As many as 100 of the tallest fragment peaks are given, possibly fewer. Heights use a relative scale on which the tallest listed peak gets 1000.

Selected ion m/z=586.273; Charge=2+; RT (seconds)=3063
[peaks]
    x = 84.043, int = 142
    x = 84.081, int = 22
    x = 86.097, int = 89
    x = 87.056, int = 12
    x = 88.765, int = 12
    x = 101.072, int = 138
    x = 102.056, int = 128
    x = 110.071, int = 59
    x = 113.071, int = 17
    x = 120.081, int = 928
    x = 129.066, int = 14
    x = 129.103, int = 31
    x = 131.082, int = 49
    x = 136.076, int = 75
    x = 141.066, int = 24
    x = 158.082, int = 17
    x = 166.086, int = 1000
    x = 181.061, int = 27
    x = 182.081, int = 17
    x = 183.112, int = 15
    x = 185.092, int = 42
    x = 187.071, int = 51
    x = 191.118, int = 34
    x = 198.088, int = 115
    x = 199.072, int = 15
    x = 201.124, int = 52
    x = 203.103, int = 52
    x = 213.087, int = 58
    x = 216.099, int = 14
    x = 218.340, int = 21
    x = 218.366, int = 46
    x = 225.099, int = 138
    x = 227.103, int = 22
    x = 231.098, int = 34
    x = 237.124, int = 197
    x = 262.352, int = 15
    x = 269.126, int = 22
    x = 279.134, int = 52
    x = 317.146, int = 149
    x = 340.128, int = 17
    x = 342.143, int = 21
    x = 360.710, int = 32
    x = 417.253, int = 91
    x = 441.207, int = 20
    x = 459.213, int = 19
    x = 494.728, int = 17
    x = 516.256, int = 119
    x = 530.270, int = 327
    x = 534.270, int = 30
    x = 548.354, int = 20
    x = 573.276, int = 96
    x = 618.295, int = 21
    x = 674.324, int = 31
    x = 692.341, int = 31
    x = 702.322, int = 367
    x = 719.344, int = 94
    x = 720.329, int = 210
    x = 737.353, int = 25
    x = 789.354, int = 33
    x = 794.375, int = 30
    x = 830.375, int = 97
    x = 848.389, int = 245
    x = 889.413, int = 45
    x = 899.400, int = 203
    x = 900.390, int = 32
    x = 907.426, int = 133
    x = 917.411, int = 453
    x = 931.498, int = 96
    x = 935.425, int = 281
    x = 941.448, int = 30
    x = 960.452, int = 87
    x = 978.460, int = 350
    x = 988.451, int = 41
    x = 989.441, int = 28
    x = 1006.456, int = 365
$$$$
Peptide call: ETFRGEQSAF
Estimated confidence: 99%
Cleavages seen: 7 of 9
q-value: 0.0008
Order not shown by the fragments: E1-T2, G5-E6
Ion assignments:
101.072	imm Q
102.056	a1
120.081	imm F
166.086	y1
187.071	int(GE)
198.088	int(QS-H2O)
203.103	a2
213.087	b2-H2O
216.099	int(QS)
231.098	b2
237.124	y2
459.213	b8-H2O²⁺
494.728	b9-H2O²⁺
516.256	b4-H2O
534.270	b4
573.276	b5-H2O
692.341	a6
702.322	b6-H2O
720.329	b6
794.375	y7
830.375	b7-H2O
848.389	b7
907.426	a8
917.411	b8-H2O
935.425	b8
941.448	y8
978.460	a9
988.451	b9-H2O
989.441	b9-NH3
1006.456	b9

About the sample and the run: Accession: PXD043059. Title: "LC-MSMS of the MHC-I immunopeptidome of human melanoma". Species sampled: Homo sapiens. No enzymatic digestion preceded the measurement of these peptides. Spectrometer: orbitrap.